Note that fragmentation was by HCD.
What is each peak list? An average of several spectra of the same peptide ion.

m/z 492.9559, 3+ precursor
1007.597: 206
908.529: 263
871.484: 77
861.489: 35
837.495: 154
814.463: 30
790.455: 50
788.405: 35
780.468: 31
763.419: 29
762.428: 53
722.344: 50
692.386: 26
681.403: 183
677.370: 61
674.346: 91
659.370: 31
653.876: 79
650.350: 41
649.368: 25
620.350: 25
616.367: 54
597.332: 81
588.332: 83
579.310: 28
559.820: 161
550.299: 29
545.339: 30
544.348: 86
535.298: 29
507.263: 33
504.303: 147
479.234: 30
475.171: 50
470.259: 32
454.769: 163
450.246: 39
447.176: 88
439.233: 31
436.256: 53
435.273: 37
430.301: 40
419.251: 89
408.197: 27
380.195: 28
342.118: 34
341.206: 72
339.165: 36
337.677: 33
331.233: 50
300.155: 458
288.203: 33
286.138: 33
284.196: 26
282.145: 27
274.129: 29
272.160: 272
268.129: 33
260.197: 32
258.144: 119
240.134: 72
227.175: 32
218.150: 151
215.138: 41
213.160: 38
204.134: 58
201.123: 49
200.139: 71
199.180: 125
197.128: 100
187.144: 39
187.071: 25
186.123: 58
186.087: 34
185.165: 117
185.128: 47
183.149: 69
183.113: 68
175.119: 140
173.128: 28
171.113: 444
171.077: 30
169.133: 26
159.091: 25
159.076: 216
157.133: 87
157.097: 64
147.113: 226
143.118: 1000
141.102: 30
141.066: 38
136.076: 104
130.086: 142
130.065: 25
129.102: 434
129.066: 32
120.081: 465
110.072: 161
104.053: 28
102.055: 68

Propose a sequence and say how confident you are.
1) AVLE[Carbamidomethyl]VAGVHNVLAK, probability 99%

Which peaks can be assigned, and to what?
147.113 y1, 218.150 y2, 331.233 y3, 430.301 y4, 544.348 y5, 681.403 y6, 341.206 y6++, 780.468 y7, 837.495 y8, 419.251 y8++, 908.529 y9, 454.769 y9++, 1007.597 y10, 504.303 y10++, 597.332 y11++, 653.876 y12++, 436.256 y12+++, 171.113 b2, 284.196 b3, 470.259 b4, 129.102 y1-H2O, 130.086 y1-NH3, 200.139 y2-H2O, 201.123 y2-NH3, 588.332 y11-H2O++, 143.118 a2, 129.066 int AG, 157.097 int GV, 157.133 int LA-CO, 185.128 int LA, 185.165 int VL-CO, 213.160 int VL, 258.144 int E[Carbamidomethyl]V-CO, 268.129 int E[Carbamidomethyl]V-H2O, 272.160 int LE[Carbamidomethyl]-CO, 282.145 int LE[Carbamidomethyl]-H2O, 286.138 int E[Carbamidomethyl]V, 300.155 int LE[Carbamidomethyl], 408.197 int GVHN, 450.246 int VHNV, 110.072 imm H